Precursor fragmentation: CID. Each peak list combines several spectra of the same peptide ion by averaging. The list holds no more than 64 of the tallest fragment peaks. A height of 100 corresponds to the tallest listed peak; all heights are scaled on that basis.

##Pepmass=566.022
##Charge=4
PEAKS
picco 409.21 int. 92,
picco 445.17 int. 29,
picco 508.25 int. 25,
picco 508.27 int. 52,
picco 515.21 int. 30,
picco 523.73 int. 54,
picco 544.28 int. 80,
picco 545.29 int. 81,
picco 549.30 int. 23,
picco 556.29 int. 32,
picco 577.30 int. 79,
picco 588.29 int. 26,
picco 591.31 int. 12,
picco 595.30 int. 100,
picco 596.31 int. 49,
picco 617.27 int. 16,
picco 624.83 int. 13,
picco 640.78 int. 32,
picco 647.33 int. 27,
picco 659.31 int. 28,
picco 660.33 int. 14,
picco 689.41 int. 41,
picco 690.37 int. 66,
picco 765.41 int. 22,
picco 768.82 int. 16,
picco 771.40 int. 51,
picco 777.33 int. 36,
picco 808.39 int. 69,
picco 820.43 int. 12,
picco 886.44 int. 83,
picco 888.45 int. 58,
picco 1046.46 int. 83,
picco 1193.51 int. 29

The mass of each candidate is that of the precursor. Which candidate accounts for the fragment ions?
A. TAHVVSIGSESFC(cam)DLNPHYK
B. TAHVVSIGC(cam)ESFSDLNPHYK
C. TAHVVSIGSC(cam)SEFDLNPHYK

It is A, TAHVVSIGSESFC(cam)DLNPHYK. Matched b and y ions by option: 12 for A, 8 for B and 8 for C.

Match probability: 0.99
Interpreted peaks: 595.30 (b6); 409.21 (b4); 1046.46 (y8); 886.44 (y7); 544.28 (y4); 577.30 (b6-H2O); 690.37 (b7-H2O); 523.73 (y8^2+); 508.27 (b5); 771.40 (y6); 596.31 (b6 13C); 777.33 (y13^2+); 640.78 (y10^2+); 515.21 (y8-NH3^2+); 1193.51 (y9); 765.41 (b8); 768.82 (y13-NH3^2+)